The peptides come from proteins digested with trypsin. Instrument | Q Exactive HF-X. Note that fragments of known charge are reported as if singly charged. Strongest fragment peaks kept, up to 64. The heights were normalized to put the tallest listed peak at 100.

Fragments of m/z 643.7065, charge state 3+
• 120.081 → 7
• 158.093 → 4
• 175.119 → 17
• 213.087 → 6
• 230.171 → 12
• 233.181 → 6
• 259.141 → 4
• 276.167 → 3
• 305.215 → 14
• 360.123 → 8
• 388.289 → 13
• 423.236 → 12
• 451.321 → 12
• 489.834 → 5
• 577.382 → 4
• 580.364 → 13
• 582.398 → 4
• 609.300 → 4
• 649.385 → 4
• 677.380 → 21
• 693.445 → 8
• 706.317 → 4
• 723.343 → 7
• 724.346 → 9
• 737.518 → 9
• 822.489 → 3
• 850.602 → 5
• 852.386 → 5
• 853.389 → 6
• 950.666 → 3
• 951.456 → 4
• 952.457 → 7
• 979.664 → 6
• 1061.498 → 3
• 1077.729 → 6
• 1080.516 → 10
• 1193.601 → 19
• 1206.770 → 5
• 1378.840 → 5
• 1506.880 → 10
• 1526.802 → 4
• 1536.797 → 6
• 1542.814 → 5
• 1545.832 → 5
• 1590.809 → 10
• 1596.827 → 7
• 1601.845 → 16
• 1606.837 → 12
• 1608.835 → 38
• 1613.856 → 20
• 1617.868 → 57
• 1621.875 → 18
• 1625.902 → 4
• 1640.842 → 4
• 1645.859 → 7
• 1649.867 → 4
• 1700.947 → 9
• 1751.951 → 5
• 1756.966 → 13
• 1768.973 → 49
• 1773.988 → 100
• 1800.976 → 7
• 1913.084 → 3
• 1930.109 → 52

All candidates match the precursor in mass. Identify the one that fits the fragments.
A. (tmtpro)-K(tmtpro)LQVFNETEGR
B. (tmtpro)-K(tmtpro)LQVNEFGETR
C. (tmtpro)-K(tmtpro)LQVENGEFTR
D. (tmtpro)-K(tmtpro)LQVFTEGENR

C fits best. The b and y ions that match come to 7 for A, 9 for B, 13 for C and 7 for D.

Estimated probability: 99%
Identified fragments: 175.119 y1, 276.167 y2, 423.236 y3, 609.300 y5, 723.343 y6, 852.386 y7, 951.456 y8, 737.518 b1, 850.602 b2, 489.834 b3 2+, 1077.729 b4, 1206.770 b5, 1506.880 b8, 158.093 y1-NH3, 259.141 y2-NH3, 706.317 y6-NH3, 1061.498 y9-H2O, 950.666 a3, 120.081 imm F, 305.215 whole tag